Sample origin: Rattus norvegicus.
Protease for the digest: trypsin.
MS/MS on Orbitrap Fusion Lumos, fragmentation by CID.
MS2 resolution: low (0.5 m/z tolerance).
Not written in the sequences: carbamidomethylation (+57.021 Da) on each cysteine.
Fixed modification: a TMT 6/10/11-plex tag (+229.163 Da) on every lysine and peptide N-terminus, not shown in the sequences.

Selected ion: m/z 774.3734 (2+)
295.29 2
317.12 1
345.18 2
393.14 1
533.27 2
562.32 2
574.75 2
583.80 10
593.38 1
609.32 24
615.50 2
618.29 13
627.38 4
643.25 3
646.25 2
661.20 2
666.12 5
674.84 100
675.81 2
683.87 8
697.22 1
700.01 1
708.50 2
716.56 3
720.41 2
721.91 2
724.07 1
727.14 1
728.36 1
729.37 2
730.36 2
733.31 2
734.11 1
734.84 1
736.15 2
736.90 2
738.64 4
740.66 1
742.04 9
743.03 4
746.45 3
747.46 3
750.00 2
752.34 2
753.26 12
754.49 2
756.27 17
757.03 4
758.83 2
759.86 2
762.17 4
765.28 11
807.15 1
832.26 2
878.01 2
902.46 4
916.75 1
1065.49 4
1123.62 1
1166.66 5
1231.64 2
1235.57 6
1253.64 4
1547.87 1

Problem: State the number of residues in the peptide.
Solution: Residues: 12.

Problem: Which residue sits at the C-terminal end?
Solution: Tyrosine, i.e. Y.

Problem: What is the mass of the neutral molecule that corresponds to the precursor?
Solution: 1546.732 Da, obtained as 2 × (m/z − 1.00728).

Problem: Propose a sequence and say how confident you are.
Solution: SPSNTGEYTSLY
Est. probability: 0.99
Alternative assignments: none close

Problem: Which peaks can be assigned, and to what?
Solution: 646.25 = y5, 716.56 = b5, 756.27 = b6-NH3, 765.28 = precursor-H2O++, 902.46 = b7, 1065.49 = b8, 1166.66 = b9, 1231.64 = y11, 1235.57 = b10-H2O, 1253.64 = b10

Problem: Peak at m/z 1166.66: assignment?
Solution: m/z 1166.66 corresponds to b9, i.e. the first 9 residues (SPSNTGEYT), charge 1+.

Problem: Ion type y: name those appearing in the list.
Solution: y5 and y11.